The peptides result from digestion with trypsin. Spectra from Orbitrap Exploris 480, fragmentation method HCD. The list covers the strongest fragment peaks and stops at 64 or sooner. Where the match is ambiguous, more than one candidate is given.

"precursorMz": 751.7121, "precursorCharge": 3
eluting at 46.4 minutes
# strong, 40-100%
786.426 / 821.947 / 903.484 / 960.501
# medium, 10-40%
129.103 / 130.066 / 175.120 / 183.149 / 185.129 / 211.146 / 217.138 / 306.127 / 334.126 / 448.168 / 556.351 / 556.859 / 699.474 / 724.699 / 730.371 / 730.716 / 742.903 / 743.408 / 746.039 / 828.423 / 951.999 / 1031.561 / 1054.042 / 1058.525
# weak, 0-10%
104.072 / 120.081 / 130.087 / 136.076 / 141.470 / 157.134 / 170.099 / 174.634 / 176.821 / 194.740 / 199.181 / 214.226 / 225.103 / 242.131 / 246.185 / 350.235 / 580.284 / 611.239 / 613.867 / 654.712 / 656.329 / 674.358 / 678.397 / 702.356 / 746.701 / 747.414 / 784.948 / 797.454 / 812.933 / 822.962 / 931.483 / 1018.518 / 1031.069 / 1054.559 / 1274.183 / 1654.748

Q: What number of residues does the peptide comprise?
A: The peptide is 19 residues long.

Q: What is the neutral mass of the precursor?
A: Applying (m/z − 1.00728) × 3 yields 2252.114 Da.

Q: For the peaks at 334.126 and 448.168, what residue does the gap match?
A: Delta = 114.042; match: asparagine (N) (residue mass 114.043).

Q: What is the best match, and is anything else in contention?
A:
1) M[Oxidation]WNYASEEDAILDALRLAR - 99%

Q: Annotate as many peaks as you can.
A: 136.08 = imm(Y); 157.13 = int AI-CO; 175.12 = y_1; 185.13 = int AI; 306.13 = a_2; 334.13 = b_2; 350.24 = y_6++; 448.17 = b_3; 556.35 = y_10++; 611.24 = b_4; 613.87 = y_11++; 678.40 = y_12++; 699.47 = y_6; 730.37 = prec-CH4SO+++; 742.90 = y_13++; 743.41 = y_13++ isotope; 746.04 = prec-NH3+++; 786.43 = y_14++; 797.45 = y_7-NH3; 812.93 = y_15-H2O++; 821.95 = y_15++; 903.48 = y_16++; 952.00 = y_17-NH3++; 960.50 = y_17++

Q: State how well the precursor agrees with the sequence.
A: The m/z should be 751.7038 in theory, so the error is +11.0 ppm.

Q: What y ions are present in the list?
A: y1, y6, y10, y11, y12, y13, y14, y15, y16 and y17.

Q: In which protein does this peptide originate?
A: Leucine dehydrogenase (DEACI_2530, A0A8S0WGR4), residues 45 to 63.

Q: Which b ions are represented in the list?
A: b2, b3 and b4.